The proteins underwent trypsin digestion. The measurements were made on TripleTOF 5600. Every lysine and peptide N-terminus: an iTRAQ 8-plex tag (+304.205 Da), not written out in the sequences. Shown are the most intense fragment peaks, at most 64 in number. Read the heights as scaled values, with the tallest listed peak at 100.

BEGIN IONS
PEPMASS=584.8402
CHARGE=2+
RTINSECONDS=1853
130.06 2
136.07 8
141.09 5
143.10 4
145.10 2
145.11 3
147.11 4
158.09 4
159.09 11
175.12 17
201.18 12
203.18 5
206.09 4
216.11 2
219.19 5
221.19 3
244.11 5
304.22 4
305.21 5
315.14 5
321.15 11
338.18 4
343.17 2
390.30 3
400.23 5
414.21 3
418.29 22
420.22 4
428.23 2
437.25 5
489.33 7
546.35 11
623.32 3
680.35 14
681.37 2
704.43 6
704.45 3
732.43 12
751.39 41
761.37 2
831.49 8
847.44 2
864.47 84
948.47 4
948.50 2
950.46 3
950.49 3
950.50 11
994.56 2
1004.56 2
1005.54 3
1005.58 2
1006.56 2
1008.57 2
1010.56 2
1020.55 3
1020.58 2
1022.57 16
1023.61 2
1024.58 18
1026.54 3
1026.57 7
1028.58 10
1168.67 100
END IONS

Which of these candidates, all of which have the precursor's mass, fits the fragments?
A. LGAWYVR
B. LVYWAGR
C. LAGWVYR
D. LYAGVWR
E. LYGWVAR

The answer is C, LAGWVYR. Count of matched b and y ions: 8 for A, 4 for B, 12 for C, 4 for D and 4 for E.

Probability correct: 99%
Peak identities: 175.12: y1, 338.18: y2, 437.25: y3, 623.32: y4, 680.35: y5, 751.39: y6, 418.29: b1, 489.33: b2, 546.35: b3, 732.43: b4, 831.49: b5, 994.56: b6, 158.09: y1-NH3, 321.15: y2-NH3, 420.22: y3-NH3, 390.30: a1, 704.43: a4, 1168.67: prec, 315.14: internal AGW, 343.17: internal GWV, 414.21: internal AGWV, 136.07: imm Y, 159.09: imm W, 305.21: tag ion